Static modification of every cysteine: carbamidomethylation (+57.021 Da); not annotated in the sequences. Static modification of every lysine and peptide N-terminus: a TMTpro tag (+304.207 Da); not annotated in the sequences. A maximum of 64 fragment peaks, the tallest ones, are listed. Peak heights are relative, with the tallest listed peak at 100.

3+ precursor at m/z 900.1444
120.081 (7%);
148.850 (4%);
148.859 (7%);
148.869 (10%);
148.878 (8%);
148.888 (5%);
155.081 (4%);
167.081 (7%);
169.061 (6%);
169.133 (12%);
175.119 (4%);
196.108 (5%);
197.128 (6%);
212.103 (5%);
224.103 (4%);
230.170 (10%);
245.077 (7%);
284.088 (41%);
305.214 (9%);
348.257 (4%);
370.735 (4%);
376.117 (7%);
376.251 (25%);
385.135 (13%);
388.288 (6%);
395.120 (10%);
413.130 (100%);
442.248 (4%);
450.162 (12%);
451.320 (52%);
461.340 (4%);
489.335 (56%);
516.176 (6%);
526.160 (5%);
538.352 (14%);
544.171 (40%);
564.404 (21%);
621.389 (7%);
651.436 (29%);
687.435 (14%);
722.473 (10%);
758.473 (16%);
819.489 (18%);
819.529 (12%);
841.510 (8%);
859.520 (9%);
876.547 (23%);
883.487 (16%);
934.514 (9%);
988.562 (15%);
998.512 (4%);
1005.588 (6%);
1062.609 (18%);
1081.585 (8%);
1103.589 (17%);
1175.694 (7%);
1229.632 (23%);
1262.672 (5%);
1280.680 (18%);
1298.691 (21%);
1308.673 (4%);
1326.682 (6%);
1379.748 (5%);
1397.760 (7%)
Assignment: ALPTATEDGS(+79.97)PVLGEGPASLK (99%)
Elemental formula: C103[13C]14H195N24[15N]4O41P; Theoretical neutral mass: 2697.4123 Da; Precursor error: -0.4 ppm; Intensity explained: 47%; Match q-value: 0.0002; Observed mass: 2697.411 Da
Annotated peaks: 451.320 -> y1, 564.404 -> y2, 651.436 -> y3, 722.473 -> y4, 819.529 -> y5, 876.547 -> y6, 1005.588 -> y7, 1062.609 -> y8, 1175.694 -> y9, 376.251 -> b1, 489.335 -> b2, 687.435 -> b4, 758.473 -> b5, 859.520 -> b6, 988.562 -> b7, 1103.589 -> b8, 841.510 -> b6-H2O, 1229.632 -> b10-H3PO4, 1326.682 -> b11-H3PO4, 348.257 -> a1, 461.340 -> a2, 155.081 -> internal GP, 169.133 -> internal PV-CO, 197.128 -> internal PV, 245.077 -> internal ED, 305.214 -> whole tag

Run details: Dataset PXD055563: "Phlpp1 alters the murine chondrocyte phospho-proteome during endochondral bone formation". Biological source: Mus musculus. Sample conditions: material: chondrocytes; extract: phosphopeptide enriched (Fe-NTA); fraction: 09. Peptides were produced with trypsin as the protease. Acquisition was done on Orbitrap Fusion Lumos.